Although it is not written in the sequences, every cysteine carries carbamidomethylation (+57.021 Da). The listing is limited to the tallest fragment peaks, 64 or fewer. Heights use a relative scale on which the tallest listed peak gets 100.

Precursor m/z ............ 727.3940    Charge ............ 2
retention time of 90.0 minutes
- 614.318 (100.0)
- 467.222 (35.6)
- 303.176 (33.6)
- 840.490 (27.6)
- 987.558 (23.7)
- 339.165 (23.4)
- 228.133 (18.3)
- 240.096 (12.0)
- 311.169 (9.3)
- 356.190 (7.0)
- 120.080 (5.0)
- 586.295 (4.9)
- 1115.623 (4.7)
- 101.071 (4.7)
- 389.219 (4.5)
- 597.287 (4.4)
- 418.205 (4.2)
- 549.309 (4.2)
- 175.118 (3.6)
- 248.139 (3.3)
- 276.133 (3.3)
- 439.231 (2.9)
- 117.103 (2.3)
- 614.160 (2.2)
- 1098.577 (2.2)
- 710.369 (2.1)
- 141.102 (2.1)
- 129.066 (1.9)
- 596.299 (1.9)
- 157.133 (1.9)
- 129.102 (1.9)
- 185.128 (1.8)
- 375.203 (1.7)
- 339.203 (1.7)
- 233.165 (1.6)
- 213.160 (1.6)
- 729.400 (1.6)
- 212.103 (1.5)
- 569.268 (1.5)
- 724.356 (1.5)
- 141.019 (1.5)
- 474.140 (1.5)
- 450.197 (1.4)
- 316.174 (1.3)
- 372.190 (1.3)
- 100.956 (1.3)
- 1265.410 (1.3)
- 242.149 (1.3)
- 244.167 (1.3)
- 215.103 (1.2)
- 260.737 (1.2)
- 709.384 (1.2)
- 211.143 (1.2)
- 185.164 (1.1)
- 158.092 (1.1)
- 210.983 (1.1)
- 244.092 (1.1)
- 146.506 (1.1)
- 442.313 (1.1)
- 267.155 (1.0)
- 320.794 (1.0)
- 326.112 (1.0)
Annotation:
- y1 +R, 175.118
- y2 +Q, 303.176
- y3 +D, 418.205
- y5 +PV, 614.318
- y7 +LL, 840.490
- y8 +F, 987.558
- y9 +Q, 1115.623
- b2 +[Gln->pyro-Glu]-QQ, 240.096
- b3 +V, 339.165
- b4 +Q, 467.222
- y1-NH3, 158.092
- y9-H2O++, 549.309
- b4-NH3, 450.197
- a2, 212.103
- a3, 311.169
- a4, 439.231
- internal LP, 211.143
- internal VD, 215.103
- internal QV, 228.133
- internal DQ, 244.092
- internal QF-CO, 248.139
- internal QF, 276.133
- internal QVQ, 356.190
- internal VQF, 375.203
- internal QFL, 389.219
- Imm-Q, 101.071
- Imm-F, 120.080
What it could be:
1. [Gln->pyro-Glu]-QQVQFLLPVDQR | confident
Mods: cyclisation to pyroglutamate on the N-terminus | Error: +0.6 ppm | Backbone bonds with an ion: 8 of 11 | Protein: SAP domain-containing protein (Mp_7g12330, A0AAF6BYR2) | Precursor neutral mass: 1452.773 Da | Order not fixed by the main ion series: Q1-Q2, P8-V9

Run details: Sample: Marchantia polymorpha. The sample: run type: fraction series; material: thallus with rhizoids; pooled conditions: Tak-1, Tak-2, Mpfer-1, Mpmri-1; extract: strong cation exchange fractionation; fraction: SCX fraction 6. Proteins were digested with trypsin. The measurements used Q Exactive Plus as the mass spectrometer and HCD for fragmentation.